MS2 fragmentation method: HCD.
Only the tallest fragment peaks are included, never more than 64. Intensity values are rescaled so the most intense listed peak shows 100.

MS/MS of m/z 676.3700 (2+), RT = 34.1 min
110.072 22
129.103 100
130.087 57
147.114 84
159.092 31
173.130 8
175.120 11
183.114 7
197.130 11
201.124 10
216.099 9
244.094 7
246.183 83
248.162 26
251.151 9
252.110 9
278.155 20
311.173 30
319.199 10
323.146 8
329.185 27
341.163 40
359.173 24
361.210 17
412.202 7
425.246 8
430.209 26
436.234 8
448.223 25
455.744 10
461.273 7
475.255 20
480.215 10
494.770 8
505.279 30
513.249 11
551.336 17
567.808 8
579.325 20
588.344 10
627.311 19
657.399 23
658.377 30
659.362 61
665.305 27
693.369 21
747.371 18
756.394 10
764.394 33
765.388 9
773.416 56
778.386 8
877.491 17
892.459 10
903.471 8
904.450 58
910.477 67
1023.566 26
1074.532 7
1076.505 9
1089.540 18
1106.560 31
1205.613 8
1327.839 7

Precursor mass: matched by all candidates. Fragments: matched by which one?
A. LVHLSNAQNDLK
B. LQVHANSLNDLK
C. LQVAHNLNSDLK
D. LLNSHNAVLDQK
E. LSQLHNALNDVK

Option E, LSQLHNALNDVK. b and y ions matched in the spectrum: 2 for A, 2 for B, 2 for C, 2 for D and 18 for E.

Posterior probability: 99%
Assignments:
147.114,y1
246.183,y2
361.210,y3
475.255,y4
588.344,y5
659.362,y6
773.416,y7
910.477,y8
455.744,y8^2
1023.566,y9
201.124,b2
329.185,b3
579.325,b5
693.369,b6
764.394,b7
877.491,b8
1106.560,b10
1205.613,b11
129.103,y1-18
130.087,y1-17
756.394,y7-17
892.459,y8-18
567.808,y10-17^2
183.114,b2-18
311.173,b3-18
425.246,b4-17
747.371,b7-17
1089.540,b10-17
173.130,a2
551.336,a5
216.099,SQ internal
251.151,LH internal
252.110,HN internal
323.146,HNA internal
436.234,LHNA internal
110.072,imm(H)